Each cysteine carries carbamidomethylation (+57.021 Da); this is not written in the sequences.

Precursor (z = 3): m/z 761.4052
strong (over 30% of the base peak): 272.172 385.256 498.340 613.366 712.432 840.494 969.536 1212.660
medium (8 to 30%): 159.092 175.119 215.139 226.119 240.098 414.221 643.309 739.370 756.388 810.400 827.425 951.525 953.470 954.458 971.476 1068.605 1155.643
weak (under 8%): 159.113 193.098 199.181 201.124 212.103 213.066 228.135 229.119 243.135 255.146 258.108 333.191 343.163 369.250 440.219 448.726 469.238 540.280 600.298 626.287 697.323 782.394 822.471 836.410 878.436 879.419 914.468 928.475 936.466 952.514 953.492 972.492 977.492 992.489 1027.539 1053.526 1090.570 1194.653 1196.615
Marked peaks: 175.119 y1+, 201.124 internal DL-CO, 215.139 a2+, 228.135 internal QV, 229.119 internal DL, 240.098 internal EQ-H2O, 243.135 b2+, 255.146 y2-NH3+, 258.108 internal EQ, 272.172 y2+, 343.163 internal NDL, 385.256 y3+, 414.221 b7++, 448.726 b8-H2O++, 498.340 y4+, 613.366 y5+, 643.309 b5+, 712.432 y6+, 739.370 b6-NH3+, 756.388 b6+, 810.400 b7-NH3+, 827.425 b7+, 840.494 y7+, 951.525 y8-H2O+, 952.514 y8-NH3+, 953.470 b9-H2O+, 954.458 b9-NH3+, 969.536 y8+, 971.476 b9+, 1053.526 b10-NH3+, 1068.605 y9+, 1155.643 y10+, 1194.653 y11-H2O+, 1212.660 y11+
Matches:
1. IEK[Carbamyl]NDLASGVGSVEQVDILPR [fairly confident]
Modifications: carbamylation on K3
Monoisotopic mass: 2281.1914 Da
Error: +1.0 ppm
Bonds covered: 16 of 20
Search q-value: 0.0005

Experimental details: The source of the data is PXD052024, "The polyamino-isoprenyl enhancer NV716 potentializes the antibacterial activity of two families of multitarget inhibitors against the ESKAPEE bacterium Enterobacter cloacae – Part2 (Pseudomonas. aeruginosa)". Sample from Pseudomonas aeruginosa BWHPSA046. Sample details: strain: PAO1; material: total cell lysate; extract: streptavidin enrichment of desthiobiotin-clicked proteins. Digestion enzyme: trypsin. Measurements were performed with Q Exactive Plus as the instrument. Peaks come from MaxQuant's processed lists, in which most multiply charged fragments are given as 1+.